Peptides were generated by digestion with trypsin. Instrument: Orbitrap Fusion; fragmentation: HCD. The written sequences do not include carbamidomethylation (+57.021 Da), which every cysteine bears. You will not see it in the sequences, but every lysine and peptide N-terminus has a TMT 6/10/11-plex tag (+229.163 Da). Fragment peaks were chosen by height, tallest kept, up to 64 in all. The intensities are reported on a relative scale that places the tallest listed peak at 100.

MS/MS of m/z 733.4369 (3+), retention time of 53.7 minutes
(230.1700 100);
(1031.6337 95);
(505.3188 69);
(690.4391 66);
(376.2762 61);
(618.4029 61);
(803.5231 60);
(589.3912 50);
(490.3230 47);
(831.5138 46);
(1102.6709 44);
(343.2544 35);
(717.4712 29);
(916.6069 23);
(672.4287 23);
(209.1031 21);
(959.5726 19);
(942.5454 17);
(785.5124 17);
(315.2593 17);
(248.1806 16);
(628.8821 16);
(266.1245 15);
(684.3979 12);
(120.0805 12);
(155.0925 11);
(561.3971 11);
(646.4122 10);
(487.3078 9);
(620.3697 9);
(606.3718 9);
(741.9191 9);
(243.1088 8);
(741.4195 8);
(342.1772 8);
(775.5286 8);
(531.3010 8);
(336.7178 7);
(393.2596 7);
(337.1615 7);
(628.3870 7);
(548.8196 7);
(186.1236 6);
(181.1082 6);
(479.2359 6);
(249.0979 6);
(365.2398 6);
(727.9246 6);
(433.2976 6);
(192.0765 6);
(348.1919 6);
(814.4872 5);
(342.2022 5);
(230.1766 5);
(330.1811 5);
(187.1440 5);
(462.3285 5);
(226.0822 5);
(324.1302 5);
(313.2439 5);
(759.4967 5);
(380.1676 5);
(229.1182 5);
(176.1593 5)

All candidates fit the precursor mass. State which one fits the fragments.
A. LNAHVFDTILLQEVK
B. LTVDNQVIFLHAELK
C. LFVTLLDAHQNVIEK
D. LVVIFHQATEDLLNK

LFVTLLDAHQNVIEK, candidate C.

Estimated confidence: almost certain
Peak assignments: 376.2762: y1 +K, 505.3188: y2 +E, 618.4029: y3 +I, 717.4712: y4 +V, 831.5138: y5 +N, 959.5726: y6 +Q, 548.8196: y7(2+) +H, 343.2544: b1 +L, 490.3230: b2 +F, 589.3912: b3 +V, 690.4391: b4 +T, 803.5231: b5 +L, 916.6069: b6 +L, 1031.6337: b7 +D, 1102.6709: b8 +A, 620.3697: b9(2+) +H, 684.3979: b10(2+) +Q, 741.4195: b11(2+) +N, 487.3078: y2-H2O, 814.4872: y5-NH3, 942.5454: y6-NH3, 672.4287: b4-H2O, 785.5124: b5-H2O, 315.2593: a1, 462.3285: a2, 561.3971: a3, 775.5286: a5, 181.1082: internal AH-CO, 209.1031: internal AH, 229.1182: internal LD, 243.1088: internal QN, 266.1245: internal HQ, 324.1302: internal DAH, 330.1811: internal FVT-H2O, 337.1615: internal AHQ, 342.1772: internal QNV, 342.2022: internal LLD, 348.1919: internal FVT, 380.1676: internal HQN, 479.2359: internal HQNV, 120.0805: F immonium, 230.1700: whole tag, 741.9191: b11(2+) iso1